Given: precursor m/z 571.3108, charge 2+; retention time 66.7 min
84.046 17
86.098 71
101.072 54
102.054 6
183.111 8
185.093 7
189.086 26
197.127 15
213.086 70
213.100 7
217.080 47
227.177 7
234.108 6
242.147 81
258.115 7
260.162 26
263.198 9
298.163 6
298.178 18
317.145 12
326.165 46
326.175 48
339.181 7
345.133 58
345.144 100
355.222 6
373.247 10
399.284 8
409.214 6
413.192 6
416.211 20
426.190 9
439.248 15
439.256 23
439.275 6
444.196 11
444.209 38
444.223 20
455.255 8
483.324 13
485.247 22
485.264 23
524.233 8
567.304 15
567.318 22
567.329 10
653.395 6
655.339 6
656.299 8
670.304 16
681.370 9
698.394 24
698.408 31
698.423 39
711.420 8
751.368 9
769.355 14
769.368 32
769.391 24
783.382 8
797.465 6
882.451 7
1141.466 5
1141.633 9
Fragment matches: 345.14 = b3+ | 86.10 = imm. L/I | 101.07 = imm. Q | 217.08 = b2+ | 444.21 = b4+ | 769.37 = b7+ | 698.41 = y6+ | 260.16 = y2+ | 189.09 = a2+ | 439.26 = int(PDIL) | 567.32 = int(PDILQ) | 416.21 = a4+ | 317.15 = a3+ | 373.25 = y3+ | 681.37 = y6-NH3+ | 426.19 = b4-H2O+ | 751.37 = b7-H2O+ | 656.30 = b6+ | 524.23 = b5-NH3+ | 882.45 = b8+ | 102.05 = imm. E | 797.47 = y7+
Best candidate: SEQVPDILQL
Estimated probability: 0.99
Close rivals: -
PTMs: none; Elemental formula: C50H84N12O18; Calculated monoisotopic mass: 1140.6027 Da; Precursor error: +3.8 ppm; Bonds covered: 6 of 9; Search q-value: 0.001; Organism: Homo sapiens

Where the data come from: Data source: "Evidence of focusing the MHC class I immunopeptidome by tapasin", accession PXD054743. Source organism: Homo sapiens. Sample conditions: strain: LCL 721.220; material: B-lymphoblast cell line; genotype: HLA-B*44:05 W147A mutant with tapasin; extract: MHC class I immunoaffinity purified peptides, acid eluted; fraction: 1. Digestion enzyme: none used. The instrument in this experiment was TripleTOF 5600.